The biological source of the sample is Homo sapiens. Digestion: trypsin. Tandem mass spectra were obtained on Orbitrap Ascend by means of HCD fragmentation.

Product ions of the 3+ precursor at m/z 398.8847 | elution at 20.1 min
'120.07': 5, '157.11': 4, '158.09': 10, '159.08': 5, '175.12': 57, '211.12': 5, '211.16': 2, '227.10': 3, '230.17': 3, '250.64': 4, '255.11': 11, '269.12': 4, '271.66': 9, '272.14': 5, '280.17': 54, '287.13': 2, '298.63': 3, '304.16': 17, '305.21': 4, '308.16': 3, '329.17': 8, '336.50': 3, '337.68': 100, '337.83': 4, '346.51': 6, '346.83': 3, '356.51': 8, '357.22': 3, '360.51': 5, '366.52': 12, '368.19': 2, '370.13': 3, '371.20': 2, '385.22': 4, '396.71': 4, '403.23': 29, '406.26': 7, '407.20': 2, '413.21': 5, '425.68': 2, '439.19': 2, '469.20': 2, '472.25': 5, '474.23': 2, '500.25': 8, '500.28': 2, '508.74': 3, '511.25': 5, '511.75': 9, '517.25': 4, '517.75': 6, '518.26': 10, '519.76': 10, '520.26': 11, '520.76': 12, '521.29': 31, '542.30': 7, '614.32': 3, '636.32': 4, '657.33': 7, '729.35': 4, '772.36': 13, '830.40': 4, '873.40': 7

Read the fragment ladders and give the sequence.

The precursor ion (m/z 398.8847, charge 3+) has a neutral mass of 1193.632 Da.

The y series is read from the C-terminus and starts from water plus a proton (19.018):
y1 175.12: +156.10 = R
y2 304.16: +129.04 = E
y3 403.23: +99.07 = V
Subtract the last y ion from the whole peptide (MH+): 791.41 = an unread stretch

From the N-terminus, the b series, with one proton (1.007) as its origin:
b1 406.26: +405.25 = T with the terminal +304.21
b2 521.29: +115.03 = D
b3 636.32: +115.03 = D

From b 636.32, y 403.23 and the neutral mass: 156.10 = R

Peptide match (tmtpro)-TDDRVER; calc. mass 1193.633 Da.

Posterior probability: 0.99
Ions assigned: 337.68 (y5 2+); 175.12 (y1); 280.17 (y4 2+); 521.29 (b2); 403.23 (y3); 304.16 (y2); 772.36 (y6-NH3); 158.09 (y1-NH3); 271.66 (y4-NH3 2+); 500.25 (internal DRVE); 329.17 (y5-NH3 2+); 406.26 (b1); 657.33 (y5-NH3); 542.30 (y4-NH3); 272.14 (internal DR); 385.22 (y3-H2O); 636.32 (b3); 396.71 (b4 2+); 305.21 (cleaved tag); 157.11 (y1-H2O); 371.20 (internal DRV); 287.13 (y2-NH3)